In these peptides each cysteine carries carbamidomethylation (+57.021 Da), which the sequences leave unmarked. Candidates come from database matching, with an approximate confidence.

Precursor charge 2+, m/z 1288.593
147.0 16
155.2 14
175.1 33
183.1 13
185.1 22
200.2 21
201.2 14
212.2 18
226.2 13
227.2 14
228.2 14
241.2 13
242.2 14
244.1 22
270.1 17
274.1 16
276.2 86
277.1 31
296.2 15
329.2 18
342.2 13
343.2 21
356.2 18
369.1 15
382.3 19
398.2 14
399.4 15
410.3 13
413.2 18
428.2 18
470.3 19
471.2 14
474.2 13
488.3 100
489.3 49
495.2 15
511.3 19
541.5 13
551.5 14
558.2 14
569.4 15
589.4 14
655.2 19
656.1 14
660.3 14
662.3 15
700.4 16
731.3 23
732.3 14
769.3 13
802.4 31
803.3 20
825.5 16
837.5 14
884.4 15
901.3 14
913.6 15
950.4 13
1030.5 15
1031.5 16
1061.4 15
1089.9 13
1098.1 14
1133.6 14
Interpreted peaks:
175.1 y1 +R
276.2 y2 +T
488.3 y4 +PD
660.3 y6 +GD
731.3 y7 +A
802.4 y8 +A
1030.5 y10 +EV
428.2 b4
1061.4 b11
470.3 y4-H2O
884.4 y9-NH3
511.3 b5-H2O
655.2 b7-H2O
769.3 b8-NH3
185.1 a2
732.3 y7 isotope
803.3 y8 isotope
Top hit: DPNTTGSLGM[Oxidation]AVSEAVEVAAGDPDTR [fairly confident, 90%]
Mods: oxidation on M10
Elemental formula: C104H170N30O44S
Calculated monoisotopic mass: 2575.1708 Da
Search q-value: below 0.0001

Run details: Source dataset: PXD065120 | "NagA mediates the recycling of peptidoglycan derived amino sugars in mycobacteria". The sample was taken from Mycolicibacterium smegmatis. Recorded for this sample: material: whole cells; medium: Middlebrook 7H9; time: mid-exponential phase (OD600 0.8); genotype: nagA deletion mutant. Protein cleavage by trypsin. Measurements were performed with Orbitrap Fusion as the instrument. The fragment scans are low resolution (about ±0.5 m/z).